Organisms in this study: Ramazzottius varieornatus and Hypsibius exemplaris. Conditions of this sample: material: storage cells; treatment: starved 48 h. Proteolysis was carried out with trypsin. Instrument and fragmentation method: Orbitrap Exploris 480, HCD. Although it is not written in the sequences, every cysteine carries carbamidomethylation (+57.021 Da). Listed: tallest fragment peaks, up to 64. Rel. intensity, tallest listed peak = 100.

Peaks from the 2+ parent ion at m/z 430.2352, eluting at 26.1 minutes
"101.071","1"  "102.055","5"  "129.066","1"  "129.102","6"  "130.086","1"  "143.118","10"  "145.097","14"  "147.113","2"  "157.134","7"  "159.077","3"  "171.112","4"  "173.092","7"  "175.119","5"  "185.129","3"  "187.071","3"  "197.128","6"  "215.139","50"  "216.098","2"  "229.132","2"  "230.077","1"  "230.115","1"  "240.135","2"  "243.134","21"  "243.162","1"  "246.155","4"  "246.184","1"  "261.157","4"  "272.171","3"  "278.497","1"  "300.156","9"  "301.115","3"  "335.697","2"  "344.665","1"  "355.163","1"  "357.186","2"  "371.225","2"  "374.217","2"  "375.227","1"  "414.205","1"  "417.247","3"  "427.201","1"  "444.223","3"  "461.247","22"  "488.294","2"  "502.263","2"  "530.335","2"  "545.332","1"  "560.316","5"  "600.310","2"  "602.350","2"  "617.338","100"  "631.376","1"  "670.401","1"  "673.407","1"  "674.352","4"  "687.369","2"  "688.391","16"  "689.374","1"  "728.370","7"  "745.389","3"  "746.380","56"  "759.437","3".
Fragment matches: 175.119 -> y1 +R, 246.155 -> y2 +A, 374.217 -> y3 +Q, 461.247 -> y4 +S, 560.316 -> y5 +V, 617.338 -> y6 +G, 746.380 -> y7 +E, 243.134 -> b2 +IE, 300.156 -> b3 +G, 229.132 -> y2-NH3, 357.186 -> y3-NH3, 444.223 -> y4-NH3, 600.310 -> y6-NH3, 728.370 -> y7-H2O, 215.139 -> a2, 159.077 -> internal EG-CO, 187.071 -> internal EG, 216.098 -> internal SQ, 101.071 -> imm(Q), 102.055 -> imm(E)
Sequence: IEGVSQAR - 0.99
Mods: none; Molecular formula: C35H62N12O13; Calculated mass: 858.4559 Da; Mass error: -0.1 ppm; Bond coverage: 7 of 7; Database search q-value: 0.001; Precursor neutral mass: 858.456 Da